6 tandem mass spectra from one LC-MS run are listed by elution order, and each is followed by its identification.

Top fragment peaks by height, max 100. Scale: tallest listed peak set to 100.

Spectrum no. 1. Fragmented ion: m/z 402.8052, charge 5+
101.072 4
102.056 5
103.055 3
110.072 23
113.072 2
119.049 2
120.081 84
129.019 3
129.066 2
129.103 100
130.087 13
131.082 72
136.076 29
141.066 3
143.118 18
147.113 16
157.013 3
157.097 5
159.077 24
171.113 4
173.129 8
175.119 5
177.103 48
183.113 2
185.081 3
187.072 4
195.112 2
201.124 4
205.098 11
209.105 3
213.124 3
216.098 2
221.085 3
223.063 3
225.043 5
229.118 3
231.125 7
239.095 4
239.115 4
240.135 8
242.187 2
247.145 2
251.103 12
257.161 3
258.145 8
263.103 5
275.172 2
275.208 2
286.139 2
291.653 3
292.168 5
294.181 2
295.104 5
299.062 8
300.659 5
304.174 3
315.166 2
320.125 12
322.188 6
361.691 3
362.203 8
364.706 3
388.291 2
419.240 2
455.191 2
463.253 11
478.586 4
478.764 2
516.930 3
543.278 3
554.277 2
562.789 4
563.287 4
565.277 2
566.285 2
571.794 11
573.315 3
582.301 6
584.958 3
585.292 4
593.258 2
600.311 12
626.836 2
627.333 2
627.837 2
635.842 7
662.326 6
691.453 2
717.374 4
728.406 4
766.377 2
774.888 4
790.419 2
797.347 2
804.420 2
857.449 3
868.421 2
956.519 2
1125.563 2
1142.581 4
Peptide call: SAVGFDYKGEVEKHTSQK, 0.99
Intensity explained: 82%
Precursor neutral mass: 2008.990 Da
Ion assignments: y1 = 147.113, y2 = 275.172, y3 = 362.203, y4 = 463.253, y5 = 600.311, y5²⁺ = 300.659, y6 = 728.406, y6²⁺ = 364.706, y7 = 857.449, y8 = 956.519, y8²⁺ = 478.764, y9²⁺ = 543.278, y10 = 1142.581, y10²⁺ = 571.794, y11²⁺ = 635.842, y12²⁺ = 717.374, y12³⁺ = 478.586, y13²⁺ = 774.888, y13³⁺ = 516.930, y15³⁺ = 584.958, b2 = 159.077, b3 = 258.145, b4 = 315.166, b8 = 868.421, y1-H2O = 129.103, y1-NH3 = 130.087, y2-H2O = 257.161, y5-H2O = 582.301, y5-H2O²⁺ = 291.653, y10-NH3 = 1125.563, y10-H2O²⁺ = 562.789, y11-H2O²⁺ = 626.836, y11-NH3²⁺ = 627.333, y13-NH3²⁺ = 766.377, b2-H2O = 141.066, b3-H2O = 240.135, a2 = 131.082, AV-CO internal = 143.118, VG internal = 157.097, AV internal = 171.113, GF-CO internal = 177.103, GE internal = 187.072, EV-CO internal = 201.124, GF internal = 205.098, SQ internal = 216.098, EV internal = 229.118, HT internal = 239.115, FD internal = 263.103, GEV internal = 286.139, YK internal = 292.168, GFD internal = 320.125, imm(Q) = 101.072, imm(E) = 102.056, imm(H) = 110.072, imm(F) = 120.081, imm(Y) = 136.076, y10-H2O²⁺+i = 563.287, y15³⁺+i = 585.292, y11-NH3²⁺+i = 627.837

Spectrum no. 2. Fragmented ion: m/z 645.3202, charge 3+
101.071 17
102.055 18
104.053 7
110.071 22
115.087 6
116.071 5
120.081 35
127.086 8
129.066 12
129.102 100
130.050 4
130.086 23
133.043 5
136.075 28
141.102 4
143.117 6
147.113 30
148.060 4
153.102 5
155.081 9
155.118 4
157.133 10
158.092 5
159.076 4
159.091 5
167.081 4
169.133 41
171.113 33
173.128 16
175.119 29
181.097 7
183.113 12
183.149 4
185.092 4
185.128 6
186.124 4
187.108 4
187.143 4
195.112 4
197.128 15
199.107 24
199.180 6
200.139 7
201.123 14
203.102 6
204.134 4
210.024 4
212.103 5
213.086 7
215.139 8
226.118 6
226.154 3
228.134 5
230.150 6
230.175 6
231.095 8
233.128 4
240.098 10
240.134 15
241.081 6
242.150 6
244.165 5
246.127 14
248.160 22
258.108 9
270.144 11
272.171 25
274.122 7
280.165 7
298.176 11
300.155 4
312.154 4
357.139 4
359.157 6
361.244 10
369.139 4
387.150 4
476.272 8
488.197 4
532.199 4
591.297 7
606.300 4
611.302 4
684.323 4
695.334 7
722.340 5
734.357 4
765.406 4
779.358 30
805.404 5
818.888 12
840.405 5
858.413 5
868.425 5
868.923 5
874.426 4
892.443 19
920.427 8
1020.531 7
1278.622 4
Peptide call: TPVTEQEEKLGMDDLTK, 0.99
Intensity explained: 44%
Precursor neutral mass: 1932.939 Da
Ion assignments: y1 = 147.113, y2 = 248.160, y3 = 361.244, y4 = 476.272, y5 = 591.297, y6 = 722.340, y7 = 779.358, y8 = 892.443, y9 = 1020.531, y11 = 1278.622, y14²⁺ = 818.888, y15²⁺ = 868.425, b2 = 199.107, b3 = 298.176, y1-H2O = 129.102, y1-NH3 = 130.086, y2-H2O = 230.150, y2-NH3²⁺ = 116.071, y8-H2O = 874.426, y12-NH3²⁺ = 695.334, b2-H2O = 181.097, b3-H2O = 280.165, a2 = 171.113, TEQ internal = 359.157, EQE-H2O internal = 369.139, EQE internal = 387.150, TEQE internal = 488.197, PVTEQE internal = 684.323, imm(Q) = 101.071, imm(E) = 102.055, imm(M) = 104.053, y15²⁺+i = 868.923

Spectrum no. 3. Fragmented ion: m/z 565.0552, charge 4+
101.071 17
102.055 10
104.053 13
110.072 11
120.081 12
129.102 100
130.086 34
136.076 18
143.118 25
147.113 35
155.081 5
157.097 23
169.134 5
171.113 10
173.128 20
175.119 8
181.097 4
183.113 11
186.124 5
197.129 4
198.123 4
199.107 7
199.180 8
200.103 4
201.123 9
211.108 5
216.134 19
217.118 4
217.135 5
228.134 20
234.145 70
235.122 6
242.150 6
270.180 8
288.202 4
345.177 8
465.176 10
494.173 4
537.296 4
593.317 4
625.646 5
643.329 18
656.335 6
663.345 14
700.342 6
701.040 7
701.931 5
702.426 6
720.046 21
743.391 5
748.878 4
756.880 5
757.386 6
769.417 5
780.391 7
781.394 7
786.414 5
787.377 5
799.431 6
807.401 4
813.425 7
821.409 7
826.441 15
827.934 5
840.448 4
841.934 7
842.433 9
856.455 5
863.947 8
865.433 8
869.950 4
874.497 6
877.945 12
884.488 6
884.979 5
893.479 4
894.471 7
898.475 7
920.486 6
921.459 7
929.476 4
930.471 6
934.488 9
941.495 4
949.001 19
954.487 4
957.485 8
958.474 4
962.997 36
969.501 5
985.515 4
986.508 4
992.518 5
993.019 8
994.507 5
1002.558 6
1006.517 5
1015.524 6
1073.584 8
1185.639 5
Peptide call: VGLLQREEMQAQLRELESK, 0.99
Intensity explained: 47%
Precursor neutral mass: 2256.192 Da
Ion assignments: y1 = 147.113, y2 = 234.145, y7 = 874.497, y8 = 1002.558, y9 = 1073.584, y9²⁺ = 537.296, y15³⁺ = 625.646, y16²⁺ = 994.507, y16³⁺ = 663.345, y17³⁺ = 701.040, y18³⁺ = 720.046, b2 = 157.097, b3 = 270.180, y1-NH3 = 130.086, y2-H2O = 216.134, y2-NH3 = 217.118, y3-H2O = 345.177, y8-NH3 = 985.515, y13-NH3²⁺ = 787.377, y14-NH3²⁺ = 865.433, a2 = 129.102, GL-CO internal = 143.118, GL internal = 171.113, QA internal = 200.103, LQ internal = 242.150, imm(Q) = 101.071, imm(E) = 102.055, imm(M) = 104.053, y2-H2O+i = 217.135

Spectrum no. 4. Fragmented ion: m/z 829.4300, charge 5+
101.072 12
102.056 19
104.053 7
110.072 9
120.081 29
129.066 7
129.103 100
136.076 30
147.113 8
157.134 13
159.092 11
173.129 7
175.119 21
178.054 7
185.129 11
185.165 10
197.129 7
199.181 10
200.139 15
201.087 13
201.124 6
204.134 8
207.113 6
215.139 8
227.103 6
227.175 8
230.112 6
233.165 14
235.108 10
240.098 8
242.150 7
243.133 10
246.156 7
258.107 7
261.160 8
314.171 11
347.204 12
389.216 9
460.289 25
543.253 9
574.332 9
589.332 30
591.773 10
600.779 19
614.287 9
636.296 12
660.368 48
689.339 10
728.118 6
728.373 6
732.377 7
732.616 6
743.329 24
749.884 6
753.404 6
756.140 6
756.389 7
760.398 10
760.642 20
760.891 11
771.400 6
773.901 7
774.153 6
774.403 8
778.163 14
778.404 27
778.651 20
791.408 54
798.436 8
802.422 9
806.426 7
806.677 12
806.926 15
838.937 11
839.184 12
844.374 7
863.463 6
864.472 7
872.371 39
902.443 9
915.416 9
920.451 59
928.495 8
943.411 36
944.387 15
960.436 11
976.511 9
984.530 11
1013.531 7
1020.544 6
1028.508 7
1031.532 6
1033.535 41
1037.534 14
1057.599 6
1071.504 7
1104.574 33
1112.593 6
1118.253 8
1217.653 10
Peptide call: ERQEAEEAKEALLQASRDQKKTQEQLALEMAELTAR as its M+1 isotope, 0.90
Intensity explained: 42%
Precursor neutral mass: 4142.114 Da (M+1 peak)
Ion assignments: y1 = 175.119, y2 = 246.156, y3 = 347.204, y4 = 460.289, y5 = 589.332, y6 = 660.368, y7 = 791.408, y8 = 920.451, y9 = 1033.535, y10 = 1104.574, y11 = 1217.653, b4 = 543.253, b5 = 614.287, b6 = 743.329, b7 = 872.371, b8 = 943.411, b9 = 1071.504, b10²⁺ = 600.779, b11²⁺ = 636.296, b26³⁺ = 1013.531, y8-H2O = 902.443, b10-H2O²⁺ = 591.773, a1 = 102.056, a8 = 915.416, EAL internal = 314.171, imm(Q) = 101.072, imm(M) = 104.053

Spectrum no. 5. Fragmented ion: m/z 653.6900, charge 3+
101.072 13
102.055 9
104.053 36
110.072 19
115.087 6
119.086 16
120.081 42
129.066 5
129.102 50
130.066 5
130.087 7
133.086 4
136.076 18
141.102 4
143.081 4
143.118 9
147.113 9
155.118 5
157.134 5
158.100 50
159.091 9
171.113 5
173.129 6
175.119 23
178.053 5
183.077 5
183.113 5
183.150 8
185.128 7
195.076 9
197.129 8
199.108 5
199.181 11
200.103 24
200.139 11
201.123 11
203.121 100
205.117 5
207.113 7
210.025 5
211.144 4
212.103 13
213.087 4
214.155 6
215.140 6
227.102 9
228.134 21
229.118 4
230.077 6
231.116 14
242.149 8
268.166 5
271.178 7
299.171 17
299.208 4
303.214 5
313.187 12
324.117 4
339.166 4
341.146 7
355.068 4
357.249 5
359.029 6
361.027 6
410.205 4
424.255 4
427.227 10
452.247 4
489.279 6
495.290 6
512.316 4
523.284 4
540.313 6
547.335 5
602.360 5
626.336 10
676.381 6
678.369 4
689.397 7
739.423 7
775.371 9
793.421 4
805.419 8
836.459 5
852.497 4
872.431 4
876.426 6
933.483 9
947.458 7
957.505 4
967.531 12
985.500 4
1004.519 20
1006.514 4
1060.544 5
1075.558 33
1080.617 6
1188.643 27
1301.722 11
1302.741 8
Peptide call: MVGGIAQIIAAQEEMLRK as its M+1 isotope, 0.85 / none of these, 0.15
Intensity explained: 41%
Precursor neutral mass: 1958.048 Da (M+1 peak)
Ion assignments: y1 = 147.113, y2 = 303.214, y4 = 547.335, y5 = 676.381, y6 = 805.419, y7 = 933.483, y8 = 1004.519, y9 = 1075.558, y10 = 1188.643, y11 = 1301.722, b2 = 231.116, y1-H2O = 129.102, y1-NH3 = 130.087, y3-NH3²⁺ = 200.139, a2 = 203.121, GGI internal = 228.134, GIA internal = 242.149, GGIA internal = 299.171, IAQ internal = 313.187, imm(Q) = 101.072, imm(E) = 102.055, imm(M) = 104.053

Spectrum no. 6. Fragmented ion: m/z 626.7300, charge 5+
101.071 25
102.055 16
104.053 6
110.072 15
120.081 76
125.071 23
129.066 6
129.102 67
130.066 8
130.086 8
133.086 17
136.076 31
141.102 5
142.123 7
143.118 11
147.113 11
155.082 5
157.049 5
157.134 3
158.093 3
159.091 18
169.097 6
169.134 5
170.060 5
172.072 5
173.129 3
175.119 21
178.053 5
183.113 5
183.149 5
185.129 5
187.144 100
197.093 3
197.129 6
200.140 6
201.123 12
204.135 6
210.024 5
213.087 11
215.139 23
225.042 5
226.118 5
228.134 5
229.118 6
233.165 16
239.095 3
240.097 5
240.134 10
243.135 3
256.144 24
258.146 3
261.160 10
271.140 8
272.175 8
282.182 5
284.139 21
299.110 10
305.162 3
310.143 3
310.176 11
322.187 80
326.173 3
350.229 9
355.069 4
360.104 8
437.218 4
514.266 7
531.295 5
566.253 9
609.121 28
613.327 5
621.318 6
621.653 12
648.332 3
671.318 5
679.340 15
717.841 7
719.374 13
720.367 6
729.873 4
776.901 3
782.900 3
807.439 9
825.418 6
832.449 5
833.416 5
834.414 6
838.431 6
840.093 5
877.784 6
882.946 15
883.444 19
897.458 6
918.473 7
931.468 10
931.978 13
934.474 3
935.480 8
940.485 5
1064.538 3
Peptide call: TIPWLEDRVPQKTIQEMQQKLEDFR as its M+1 isotope, 0.90
Intensity explained: 40%
Precursor neutral mass: 3128.614 Da (M+1 peak)
Ion assignments: y1 = 175.119, y2 = 322.187, y3 = 437.218, y4 = 566.253, y5 = 679.340, y6 = 807.439, y7 = 935.480, y12²⁺ = 782.900, y13²⁺ = 833.416, y14²⁺ = 897.458, y20³⁺ = 840.093, y21³⁺ = 877.784, b2 = 215.139, y1-NH3 = 158.093, y2-NH3 = 305.162, y7-NH3 = 918.473, y11-NH3²⁺ = 717.841, b2-H2O = 197.129, a2 = 187.144, imm(Q) = 101.071, imm(E) = 102.055, imm(M) = 104.053, imm(F) = 120.081, imm(W) = 159.091

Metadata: The sample material stems from Homo sapiens. Conditions of this sample: material: peripheral blood mononuclear cells; treatment: inflammatory stimulation plus dexamethasone; extract: nuclear proteins; method: Q Exactive LC-MS/MS. Protease used: trypsin. Fragmentation used: HCD.